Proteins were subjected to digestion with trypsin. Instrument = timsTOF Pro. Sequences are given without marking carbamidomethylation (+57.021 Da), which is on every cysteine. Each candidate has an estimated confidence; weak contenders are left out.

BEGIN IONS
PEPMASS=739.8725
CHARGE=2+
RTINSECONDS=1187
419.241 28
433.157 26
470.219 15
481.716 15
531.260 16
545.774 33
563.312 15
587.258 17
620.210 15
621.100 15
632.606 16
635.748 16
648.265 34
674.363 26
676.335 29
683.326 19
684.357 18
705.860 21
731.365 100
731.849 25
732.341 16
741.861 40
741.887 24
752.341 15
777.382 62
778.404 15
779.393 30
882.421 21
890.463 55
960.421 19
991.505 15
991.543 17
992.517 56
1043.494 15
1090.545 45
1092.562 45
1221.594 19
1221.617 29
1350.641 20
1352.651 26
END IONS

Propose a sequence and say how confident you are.
KEETTLTQEMLR
Confidence in the match: confident

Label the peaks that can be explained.
y3	419.241
b4-H2O	470.219
y4-NH3	531.260
y5	676.335
b6-H2O	684.357
precursor-NH3^2	731.365
y6	777.382
y7	890.463
y8	991.505
b9-NH3	1043.494
y9	1092.562
y10	1221.617
y11	1350.641